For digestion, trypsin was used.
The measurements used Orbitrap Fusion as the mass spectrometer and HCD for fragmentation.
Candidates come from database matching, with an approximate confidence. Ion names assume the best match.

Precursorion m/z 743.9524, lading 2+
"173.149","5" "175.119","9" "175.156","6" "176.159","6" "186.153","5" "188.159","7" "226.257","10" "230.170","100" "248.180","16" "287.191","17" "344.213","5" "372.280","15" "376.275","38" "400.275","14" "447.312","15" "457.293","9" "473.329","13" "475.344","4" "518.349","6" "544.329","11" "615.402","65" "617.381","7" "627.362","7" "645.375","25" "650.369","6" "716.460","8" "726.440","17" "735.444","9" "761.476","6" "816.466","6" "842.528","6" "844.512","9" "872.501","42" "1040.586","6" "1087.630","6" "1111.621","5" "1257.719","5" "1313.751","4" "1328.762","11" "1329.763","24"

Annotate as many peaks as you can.
230.170,intact tag
287.191,b1
372.280,a2
376.275,y1
400.275,b2
447.312,y2
457.293,b3
518.349,y3
544.329,b4
615.402,y4
617.381,a5
627.362,b5-18
645.375,b5
726.440,b6-18
735.444,parent-17(2+)
842.528,y6
844.512,a7
872.501,b7
1040.586,b9
1087.630,y9
1111.621,b10

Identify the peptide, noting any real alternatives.
[+229.1629]-GIGSTVQPAAK[+229.1629]
Confidence: 0.99
Runners-up: none

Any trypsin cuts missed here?
Count: 0.

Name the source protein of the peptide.
BRCA2-interacting transcriptional repressor EMSY (EMSY, Q7Z589), residues 640 to 650.